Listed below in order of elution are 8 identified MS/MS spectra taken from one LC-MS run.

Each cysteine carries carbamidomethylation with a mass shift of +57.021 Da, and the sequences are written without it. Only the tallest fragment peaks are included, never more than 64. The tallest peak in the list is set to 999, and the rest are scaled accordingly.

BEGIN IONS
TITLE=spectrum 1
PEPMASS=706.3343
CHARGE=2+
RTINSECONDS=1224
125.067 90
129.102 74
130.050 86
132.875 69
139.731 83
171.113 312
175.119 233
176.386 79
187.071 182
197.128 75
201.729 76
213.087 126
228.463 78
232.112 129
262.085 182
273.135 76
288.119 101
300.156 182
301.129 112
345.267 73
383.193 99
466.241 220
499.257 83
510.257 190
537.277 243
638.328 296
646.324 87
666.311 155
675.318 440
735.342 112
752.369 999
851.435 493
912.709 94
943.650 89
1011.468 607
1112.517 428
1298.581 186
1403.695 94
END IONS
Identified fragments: 175.12 [y1+], 466.24 [y4+], 537.28 [y5+], 638.33 [y6+], 752.37 [y7+], 851.44 [y8+], 1011.47 [y9+], 1112.52 [y10+], 1298.58 [y12+], 171.11 [b2+], 300.16 [b3+], 735.34 [y7-NH3+], 383.19 [b4-H2O+], 187.07 [internal GE], 262.09 [internal TC], 288.12 [internal GET]
Possible peptides:
- LGETCVNTAGSFR (prob. 0.99)
Elemental formula: C58H94N18O21S
Backbone bonds with an ion: 10 of 12

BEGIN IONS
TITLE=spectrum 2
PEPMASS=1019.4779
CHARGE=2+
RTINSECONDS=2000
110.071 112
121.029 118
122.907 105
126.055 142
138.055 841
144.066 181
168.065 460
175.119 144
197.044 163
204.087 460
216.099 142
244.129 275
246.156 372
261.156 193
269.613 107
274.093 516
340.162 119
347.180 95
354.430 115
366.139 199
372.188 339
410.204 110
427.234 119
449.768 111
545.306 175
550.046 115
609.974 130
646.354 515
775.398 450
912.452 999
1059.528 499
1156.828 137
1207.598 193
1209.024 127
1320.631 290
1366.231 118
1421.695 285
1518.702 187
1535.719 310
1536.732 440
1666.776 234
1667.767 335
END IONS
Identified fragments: 175.12 [y1+], 246.16 [y2+], 545.31 [y5+], 646.35 [y6+], 775.40 [y7+], 912.45 [y8+], 1059.53 [y9+], 1320.63 [y11+], 1421.70 [y12+], 1535.72 [y13+], 1666.78 [y14+], 244.13 [b3+], 372.19 [b4+], 1518.70 [y13-NH3+], 216.10 [internal NT], 110.07 [imm(H)], 1536.73 [y13+ isotope], 1667.77 [y14+ isotope]
Possible peptides:
- SGVQMNTNFFHETGLEAR (prob. 0.99)
Elemental formula: C87H132N26O29S
Backbone bonds with an ion: 12 of 17

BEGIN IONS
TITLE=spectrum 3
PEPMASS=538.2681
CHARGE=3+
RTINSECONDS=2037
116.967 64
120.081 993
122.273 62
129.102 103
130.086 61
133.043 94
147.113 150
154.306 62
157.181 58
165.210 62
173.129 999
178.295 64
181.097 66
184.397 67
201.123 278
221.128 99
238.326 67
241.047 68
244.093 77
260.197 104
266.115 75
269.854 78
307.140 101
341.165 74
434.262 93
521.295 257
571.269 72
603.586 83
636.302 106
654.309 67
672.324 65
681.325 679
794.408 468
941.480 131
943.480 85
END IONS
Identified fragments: 147.11 [y1+], 260.20 [y2+], 434.26 [y4+], 521.30 [y5+], 681.33 [y6+], 341.17 [y6++], 794.41 [y7+], 941.48 [y8+], 201.12 [b2+], 571.27 [b6+], 672.32 [b7+], 129.10 [y1-H2O+], 130.09 [y1-NH3+], 654.31 [b7-H2O+], 173.13 [a2+], 120.08 [imm(F)], 133.04 [imm(C(cam))]
Possible peptides:
- SLEGPSTFLCSSSLK (prob. 0.99)
Elemental formula: C69H113N17O25S
Backbone bonds with an ion: 9 of 14

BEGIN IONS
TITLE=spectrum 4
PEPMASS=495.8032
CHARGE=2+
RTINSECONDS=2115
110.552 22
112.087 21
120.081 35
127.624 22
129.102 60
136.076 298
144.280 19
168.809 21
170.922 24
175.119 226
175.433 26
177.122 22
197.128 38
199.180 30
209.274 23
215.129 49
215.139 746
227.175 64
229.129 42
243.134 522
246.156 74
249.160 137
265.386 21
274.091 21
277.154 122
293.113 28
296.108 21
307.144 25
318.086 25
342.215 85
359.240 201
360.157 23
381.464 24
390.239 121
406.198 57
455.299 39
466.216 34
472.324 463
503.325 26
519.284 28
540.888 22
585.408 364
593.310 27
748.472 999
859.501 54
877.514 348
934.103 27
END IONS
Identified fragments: 175.12 [y1+], 246.16 [y2+], 359.24 [y3+], 472.32 [y4+], 585.41 [y5+], 748.47 [y6+], 877.51 [y7+], 243.13 [b2+], 406.20 [b3+], 519.28 [b4+], 229.13 [y2-NH3+], 342.22 [y3-NH3+], 455.30 [y4-NH3+], 859.50 [y7-H2O+], 215.14 [a2+], 199.18 [internal LL-CO], 227.18 [internal LL], 249.16 [internal YL-CO], 277.15 [internal YL], 293.11 [internal EY], 390.24 [internal YLL], 503.33 [internal YLLL], 112.09 [imm(R-NH3)], 136.08 [imm(Y)]
Possible peptides:
- LEYLLLAR (prob. 0.99)
Elemental formula: C47H79N11O12
Backbone bonds with an ion: 7 of 7

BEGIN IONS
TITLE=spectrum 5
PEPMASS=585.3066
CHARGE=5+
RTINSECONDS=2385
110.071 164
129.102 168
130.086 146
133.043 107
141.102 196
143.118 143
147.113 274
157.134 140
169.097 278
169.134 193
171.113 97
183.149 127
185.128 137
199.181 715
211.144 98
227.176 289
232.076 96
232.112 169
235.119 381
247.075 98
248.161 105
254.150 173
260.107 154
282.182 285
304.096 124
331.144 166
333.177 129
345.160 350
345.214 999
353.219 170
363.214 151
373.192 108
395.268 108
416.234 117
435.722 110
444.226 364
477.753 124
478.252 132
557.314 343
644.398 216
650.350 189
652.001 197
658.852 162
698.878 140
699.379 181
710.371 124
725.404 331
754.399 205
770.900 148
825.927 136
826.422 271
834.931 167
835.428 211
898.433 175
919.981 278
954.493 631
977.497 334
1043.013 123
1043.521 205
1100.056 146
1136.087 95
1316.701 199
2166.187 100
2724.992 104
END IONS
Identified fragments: 147.11 [y1+], 333.18 [y3+], 710.37 [y6+], 954.49 [y8+], 477.75 [y8++], 1316.70 [y11+], 658.85 [y11++], 770.90 [y13++], 834.93 [y14++], 919.98 [y16++], 977.50 [y17++], 652.00 [y17+++], 1043.01 [y18++], 185.13 [b2+], 345.16 [b3+], 444.23 [b4+], 557.31 [b5+], 725.40 [b7+], 826.42 [b22+++], 129.10 [y1-H2O+], 130.09 [y1-NH3+], 650.35 [y11-NH3++], 825.93 [y14-H2O++], 157.13 [a2+], 416.23 [a4+], 141.10 [internal PA-CO], 143.12 [internal GI-CO], 169.10 [internal PA], 171.11 [internal GI], 183.15 [internal LP-CO], 211.14 [internal LP], 232.08 [internal AC], 232.11 [internal CV-CO], 235.12 [internal HP], 247.08 [internal MD], 260.11 [internal CV], 282.18 [internal LPA], 304.10 [internal MDG], 331.14 [internal ACV], 363.21 [internal PHK], 373.19 [internal CVL], 395.27 [internal LPAL], 110.07 [imm(H)], 133.04 [imm(C(cam))], 478.25 [y8++ isotope], 835.43 [y14++ isotope], 1043.52 [y18++ isotope]
Possible peptides:
- IACVLPALMDGIQSHPHKPFYTIGEK (prob. 0.99)
Elemental formula: C133H208N34O36S2
Backbone bonds with an ion: 16 of 25

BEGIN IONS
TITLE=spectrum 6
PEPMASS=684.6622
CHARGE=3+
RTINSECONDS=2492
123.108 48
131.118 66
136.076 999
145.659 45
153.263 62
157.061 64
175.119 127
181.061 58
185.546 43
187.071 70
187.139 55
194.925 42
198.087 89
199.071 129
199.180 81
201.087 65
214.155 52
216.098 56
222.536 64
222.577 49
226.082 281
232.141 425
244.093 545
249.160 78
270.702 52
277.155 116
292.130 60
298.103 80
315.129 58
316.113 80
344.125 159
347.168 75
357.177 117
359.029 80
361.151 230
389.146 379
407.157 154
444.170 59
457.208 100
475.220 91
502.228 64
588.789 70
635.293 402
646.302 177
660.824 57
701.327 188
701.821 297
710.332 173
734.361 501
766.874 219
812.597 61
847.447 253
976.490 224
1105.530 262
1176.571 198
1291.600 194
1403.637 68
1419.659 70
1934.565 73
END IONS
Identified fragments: 175.12 [y1+], 232.14 [y2+], 347.17 [y3+], 635.29 [y5+], 734.36 [y6+], 847.45 [y7+], 976.49 [y8+], 1105.53 [y9+], 1176.57 [y10+], 588.79 [y10++], 1291.60 [y11+], 646.30 [y11++], 1419.66 [y12+], 710.33 [y12++], 766.87 [y13++], 244.09 [b2+], 407.16 [b3+], 701.33 [y12-H2O++], 701.82 [y12-NH3++], 226.08 [b2-H2O+], 389.15 [b3-H2O+], 502.23 [b4-H2O+], 216.10 [a2+], 187.07 [internal DA], 201.09 [internal AE], 249.16 [internal YL-CO], 277.16 [internal YL], 298.10 [internal DAE-H2O], 315.13 [internal QDA], 316.11 [internal DAE], 357.18 [internal IQD], 444.17 [internal QDAE], 136.08 [imm(Y)]
Possible peptides:
- ENYLIQDAEEIVCKDGR (prob. 0.99)
Elemental formula: C86H138N24O32S
Backbone bonds with an ion: 14 of 16

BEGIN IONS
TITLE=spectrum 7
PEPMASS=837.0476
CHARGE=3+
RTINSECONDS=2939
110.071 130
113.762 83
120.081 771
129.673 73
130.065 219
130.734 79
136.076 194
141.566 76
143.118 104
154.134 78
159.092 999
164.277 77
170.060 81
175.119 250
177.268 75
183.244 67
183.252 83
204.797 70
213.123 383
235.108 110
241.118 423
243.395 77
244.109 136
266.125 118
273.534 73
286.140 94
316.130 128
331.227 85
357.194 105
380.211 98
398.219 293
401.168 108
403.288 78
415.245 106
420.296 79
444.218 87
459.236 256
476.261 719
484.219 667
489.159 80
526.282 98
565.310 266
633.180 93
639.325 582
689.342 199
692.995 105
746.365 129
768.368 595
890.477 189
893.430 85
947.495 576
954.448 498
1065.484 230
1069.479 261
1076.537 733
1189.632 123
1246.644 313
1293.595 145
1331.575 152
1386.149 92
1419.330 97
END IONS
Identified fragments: 175.12 [y1+], 476.26 [y4+], 639.33 [y5+], 768.37 [y6+], 954.45 [y7+], 1069.48 [y8+], 1331.58 [y10+], 398.22 [b3+], 526.28 [b4+], 689.34 [b5+], 746.37 [b6+], 893.43 [b7+], 1065.48 [b9+], 1293.60 [b11+], 459.24 [y4-NH3+], 380.21 [b3-H2O+], 266.13 [internal HQ], 286.14 [internal DGL], 316.13 [internal WE], 401.17 [internal DGLD], 110.07 [imm(H)], 120.08 [imm(F)], 136.08 [imm(Y)], 159.09 [imm(W)]
Possible peptides:
- FLHQYGFDGLDFDWEYPGFR (prob. 0.99)
Elemental formula: C122H153N27O32
Backbone bonds with an ion: 14 of 19

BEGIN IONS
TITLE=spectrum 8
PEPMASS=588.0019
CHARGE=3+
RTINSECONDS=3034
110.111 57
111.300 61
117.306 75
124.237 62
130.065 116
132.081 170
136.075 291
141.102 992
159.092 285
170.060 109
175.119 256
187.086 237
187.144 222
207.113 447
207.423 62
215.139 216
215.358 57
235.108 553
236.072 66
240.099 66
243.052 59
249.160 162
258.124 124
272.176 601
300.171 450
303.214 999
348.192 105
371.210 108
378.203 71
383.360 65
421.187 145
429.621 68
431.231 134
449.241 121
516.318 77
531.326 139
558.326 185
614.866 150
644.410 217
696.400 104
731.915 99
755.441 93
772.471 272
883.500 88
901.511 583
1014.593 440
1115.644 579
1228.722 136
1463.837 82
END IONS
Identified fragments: 175.12 [y1+], 303.21 [y2+], 531.33 [y4+], 644.41 [y5+], 772.47 [y6+], 901.51 [y7+], 1014.59 [y8+], 1115.64 [y9+], 558.33 [y9++], 1228.72 [y10+], 614.87 [y10++], 696.40 [y11++], 731.92 [y12++], 300.17 [b2+], 371.21 [b3+], 755.44 [y6-NH3+], 883.50 [y7-H2O+], 272.18 [a2+], 187.14 [internal LT-CO], 207.11 [internal AY-CO], 215.14 [internal LT], 235.11 [internal AY], 258.12 [internal WA], 348.19 [internal AYL], 378.20 [internal YLT], 421.19 [internal WAY], 449.24 [internal AYLT], 136.08 [imm(Y)], 159.09 [imm(W)]
Possible peptides:
- LWAYLTIEQLLDKR (prob. 0.99)
Elemental formula: C83H132N20O22
Backbone bonds with an ion: 11 of 13

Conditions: The peptides come from proteins digested with trypsin. Mass spectrometer: Q Exactive.